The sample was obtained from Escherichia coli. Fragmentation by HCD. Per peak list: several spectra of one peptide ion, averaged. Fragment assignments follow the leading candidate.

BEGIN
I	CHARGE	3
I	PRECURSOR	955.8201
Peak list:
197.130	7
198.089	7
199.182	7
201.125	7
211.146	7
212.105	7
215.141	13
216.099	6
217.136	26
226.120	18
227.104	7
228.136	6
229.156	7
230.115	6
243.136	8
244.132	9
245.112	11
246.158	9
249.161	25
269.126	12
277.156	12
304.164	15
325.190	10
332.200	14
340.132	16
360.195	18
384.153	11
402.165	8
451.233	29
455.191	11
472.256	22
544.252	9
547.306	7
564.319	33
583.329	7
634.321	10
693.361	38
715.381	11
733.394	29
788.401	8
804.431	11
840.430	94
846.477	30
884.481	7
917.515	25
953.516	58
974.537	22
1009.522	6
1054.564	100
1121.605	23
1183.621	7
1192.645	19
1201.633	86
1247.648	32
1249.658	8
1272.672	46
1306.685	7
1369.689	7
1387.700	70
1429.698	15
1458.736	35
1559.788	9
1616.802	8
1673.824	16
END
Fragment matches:
304.164  y2
451.233  y3
226.120  y3^2
564.319  y4
693.361  y5
840.430  y6
953.516  y7
1054.564  y8
1201.633  y9
1272.672  y10
1387.700  y11
1458.736  y12
1559.788  y13
1616.802  y14
1673.824  y15
277.156  b2
634.321  b5
733.394  b6
846.477  b7
917.515  b8
974.537  b9
1121.605  b10
1192.645  b11
1249.658  b12
1306.685  b13
1183.621  y9-H2O
1369.689  y11-H2O
715.381  b6-H2O
788.401  b16-H2O^2
249.161  a2
197.130  int TL-H2O
198.089  int GGT-H2O
212.105  int GTA-H2O
215.141  int TL
216.099  int GGT
230.115  int GTA
243.136  int EL
244.132  int DK
Sequence: LYNDKVIAGFAGGTADAFTLFELFER
P(correct): 0.99
Alternative assignments: nothing close
Formula: C134H197N31O39
Calculated mass: 2864.4385 Da
Explained intensity: 76%
Source protein: ATP-dependent protease subunit HslV (hslV, P0A7B8)
Taxon: Escherichia coli